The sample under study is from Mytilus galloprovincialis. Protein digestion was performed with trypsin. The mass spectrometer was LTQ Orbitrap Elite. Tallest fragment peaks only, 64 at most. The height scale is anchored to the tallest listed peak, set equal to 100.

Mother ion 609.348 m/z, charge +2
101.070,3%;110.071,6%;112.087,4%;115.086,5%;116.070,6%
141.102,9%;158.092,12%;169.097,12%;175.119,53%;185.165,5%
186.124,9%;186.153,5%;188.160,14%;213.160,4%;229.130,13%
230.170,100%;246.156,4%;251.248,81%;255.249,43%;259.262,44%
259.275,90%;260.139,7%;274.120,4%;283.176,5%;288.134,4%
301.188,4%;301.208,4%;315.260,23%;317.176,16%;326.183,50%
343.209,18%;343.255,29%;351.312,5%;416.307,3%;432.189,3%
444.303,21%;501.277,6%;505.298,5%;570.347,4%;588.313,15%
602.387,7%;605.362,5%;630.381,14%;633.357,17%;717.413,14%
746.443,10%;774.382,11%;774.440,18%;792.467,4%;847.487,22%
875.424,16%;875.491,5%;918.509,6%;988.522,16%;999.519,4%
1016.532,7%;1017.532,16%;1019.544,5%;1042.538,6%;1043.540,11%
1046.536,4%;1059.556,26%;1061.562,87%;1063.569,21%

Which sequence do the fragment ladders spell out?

Precursor neutral mass is 1216.681 Da (m/z 609.348, charge state 2+).

y series, reading in from the C-terminus, initial value water plus a proton (19.018):
y1 175.119: +156.101 = R
y2 246.156: +71.037 = A
y3 343.209: +97.053 = P
y5 501.277: +158.068 = possibly A + S, or G + T
y6 588.313: +87.036 = S
y7 774.382: +186.069 = W
Difference between MH+ and the last y ion: 443.31 = possibly L/I + T, after taking off the terminal +229.16

Starting from a proton (1.007), the b series reads from the N-terminus:
b1 343.255: +342.248 = L/I with the terminal +229.16
b2 444.303: +101.048 = T
b3 630.381: +186.078 = W
b4 717.413: +87.032 = S
b5 774.440: +57.027 = G
b6 875.491: +101.051 = T
Gap between the last b ion and the whole peptide (MH+, less water): 324.19 = a gap, not read here

Result: [+229.1629]-LTWSGTPAR, 1216.677 Da (calculated). The mass differences alone cannot distinguish L from I.

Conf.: 99%
Peaks accounted for: 112.09 -> immonium R-NH3; 158.09 -> y1-NH3; 175.12 -> y1; 229.13 -> y2-NH3; 230.17 -> cleaved tag; 246.16 -> y2; 315.26 -> a1; 326.18 -> y3-NH3; 343.21 -> y3; 343.26 -> b1; 416.31 -> a2; 432.19 -> int(TWSG); 444.30 -> b2; 501.28 -> y5; 588.31 -> y6; 602.39 -> a3; 630.38 -> b3; 717.41 -> b4; 746.44 -> a5; 774.38 -> y7; 774.44 -> b5; 847.49 -> a6; 875.49 -> b6